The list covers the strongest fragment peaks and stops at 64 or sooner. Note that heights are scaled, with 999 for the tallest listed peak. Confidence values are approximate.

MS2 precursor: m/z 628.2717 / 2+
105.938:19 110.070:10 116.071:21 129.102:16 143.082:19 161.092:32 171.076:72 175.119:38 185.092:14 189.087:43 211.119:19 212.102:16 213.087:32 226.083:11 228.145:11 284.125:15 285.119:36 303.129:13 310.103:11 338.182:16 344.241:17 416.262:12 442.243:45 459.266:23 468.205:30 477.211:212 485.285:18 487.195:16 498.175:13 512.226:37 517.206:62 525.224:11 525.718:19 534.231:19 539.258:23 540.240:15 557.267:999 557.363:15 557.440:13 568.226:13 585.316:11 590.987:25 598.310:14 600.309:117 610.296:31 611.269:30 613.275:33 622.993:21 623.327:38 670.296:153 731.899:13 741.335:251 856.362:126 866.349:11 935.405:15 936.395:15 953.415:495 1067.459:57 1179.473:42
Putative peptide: STNPDAGTC(pam)YR (highly likely)
Calculated mass: 1254.5299 Da
Precursor error: -0.8 ppm
Share of listed intensity explained: 50%
Backbone bonds with an ion: 9 of 10
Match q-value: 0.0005
Source protein: Thiamine-phosphate synthase (thiE, B2UP54)
Protein positions: 41-51
Taxon: Akkermansia muciniphila
Order not fixed by the main ion series: S1-T2
Fragment ions: a2 = 161.092, b2-H2O = 171.076, y1 = 175.119, internal PD-CO = 185.092, b2 = 189.087, internal NP = 212.102, internal PD = 213.087, internal PDA = 284.125, b3-H2O = 285.119, b3 = 303.129, y2 = 338.182, y8-H2O 2+ = 468.205, y8 2+ = 477.211, y3 = 512.226, y9-H2O 2+ = 525.224, y9-NH3 2+ = 525.718, y9 2+ = 534.231, y4 = 613.275, y5 = 670.296, y6 = 741.335, y7 = 856.362, y8-H2O = 935.405, y8-NH3 = 936.395, y8 = 953.415, y9 = 1067.459

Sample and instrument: Source species: Akkermansia muciniphila ATCC BAA-835. Cell pellets lysed by sonication in Tris buffer, proteins reduced, alkylated and trypsin digested; peptides analysed by nanoLC-MS/MS on an nLC1000 with an Orbitrap Exploris 480. Experimental condition: strain: MucT (ATCC BAA-835); material: cells; medium: basal medium; treatment: vehicle control; time: 12 h. The enzyme used for digestion was trypsin. Fragment spectra were generated by HCD and measured on Orbitrap Exploris 480.